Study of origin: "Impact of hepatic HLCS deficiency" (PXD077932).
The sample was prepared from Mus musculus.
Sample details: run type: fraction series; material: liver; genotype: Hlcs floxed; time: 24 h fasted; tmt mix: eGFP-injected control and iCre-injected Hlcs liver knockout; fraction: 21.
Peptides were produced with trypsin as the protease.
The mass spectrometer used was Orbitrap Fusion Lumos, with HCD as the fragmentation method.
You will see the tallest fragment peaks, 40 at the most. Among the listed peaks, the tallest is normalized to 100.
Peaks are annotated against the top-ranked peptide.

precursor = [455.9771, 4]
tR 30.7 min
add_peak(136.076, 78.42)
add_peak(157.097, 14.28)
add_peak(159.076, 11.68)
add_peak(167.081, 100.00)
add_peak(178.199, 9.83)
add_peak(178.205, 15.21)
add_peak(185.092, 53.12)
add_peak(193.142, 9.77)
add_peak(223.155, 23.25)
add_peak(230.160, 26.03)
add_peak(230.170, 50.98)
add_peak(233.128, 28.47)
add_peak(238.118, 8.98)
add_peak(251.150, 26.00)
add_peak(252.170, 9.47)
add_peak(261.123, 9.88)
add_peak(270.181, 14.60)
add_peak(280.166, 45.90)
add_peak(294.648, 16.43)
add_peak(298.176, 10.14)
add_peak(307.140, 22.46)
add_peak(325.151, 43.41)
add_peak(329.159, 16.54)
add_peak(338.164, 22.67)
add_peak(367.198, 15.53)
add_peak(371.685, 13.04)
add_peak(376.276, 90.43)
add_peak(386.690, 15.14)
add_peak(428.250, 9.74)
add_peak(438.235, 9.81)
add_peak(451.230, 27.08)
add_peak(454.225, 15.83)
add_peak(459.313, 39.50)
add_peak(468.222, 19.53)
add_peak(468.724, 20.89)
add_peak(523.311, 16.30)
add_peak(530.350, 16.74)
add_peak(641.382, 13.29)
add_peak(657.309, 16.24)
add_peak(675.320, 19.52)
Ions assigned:
136.076  immonium Y
223.155  a2
230.170  tag ion
251.150  b2
294.648  b5^2
329.159  b6-H2O^2
338.164  b6^2
376.276  y1
386.690  b7^2
451.230  b4
459.313  y2-CH4SO
468.222  b8^2
468.724  b8^2 13C
523.311  y2
530.350  y3-CH4SO
657.309  b6-H2O
675.320  b6
Potential peptides:
  HLAEHSPYYEAM[Oxidation]K[TMT6plex] (prob. 0.99)
Mods: oxidation on M12 and a TMT 6/10/11-plex tag on K13
Monoisotopic mass: 1819.8766 Da
Error: +1.5 ppm
Matched intensity: 50%
From protein: Heat shock protein 75 kDa, mitochondrial (Trap1, Q9CQN1)
Residues: 508-520
Organism: Mus musculus
Observed mass: 1819.879 Da